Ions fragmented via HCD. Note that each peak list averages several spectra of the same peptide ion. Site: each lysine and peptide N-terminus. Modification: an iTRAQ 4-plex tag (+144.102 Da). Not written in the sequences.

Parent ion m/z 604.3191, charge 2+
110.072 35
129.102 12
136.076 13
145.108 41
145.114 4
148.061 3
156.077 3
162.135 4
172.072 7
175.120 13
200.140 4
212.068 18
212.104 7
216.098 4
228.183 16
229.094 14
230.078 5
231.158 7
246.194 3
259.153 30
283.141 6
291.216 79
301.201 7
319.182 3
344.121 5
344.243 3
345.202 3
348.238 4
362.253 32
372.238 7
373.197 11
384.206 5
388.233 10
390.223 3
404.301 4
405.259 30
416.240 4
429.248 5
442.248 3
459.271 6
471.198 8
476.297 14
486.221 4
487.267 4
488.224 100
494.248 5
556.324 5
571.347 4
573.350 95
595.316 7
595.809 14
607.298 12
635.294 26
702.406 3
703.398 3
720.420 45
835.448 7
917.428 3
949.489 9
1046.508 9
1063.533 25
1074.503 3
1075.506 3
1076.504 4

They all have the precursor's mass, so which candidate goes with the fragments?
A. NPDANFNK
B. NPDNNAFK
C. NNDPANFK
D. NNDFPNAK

The answer is D. How many b and y ions match? 5 for A, 4 for B, 8 for C and 12 for D.

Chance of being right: 0.99
Ions assigned:
mz,ion
145.108,tag ion
212.104,int. PN
230.078,int. ND
231.158,a1
259.153,b1
283.141,int. PNA
291.216,y1
344.243,y2-H2O
345.202,a2
362.253,y2
373.197,b2
459.271,y3-NH3
471.198,b3-NH3
476.297,y3
488.224,b3
556.324,y4-NH3
573.350,y4
595.316,parent-H2O++
595.809,parent-NH3++
607.298,a4
635.294,b4
703.398,y5-NH3
720.420,y5
835.448,y6
917.428,b7
949.489,y7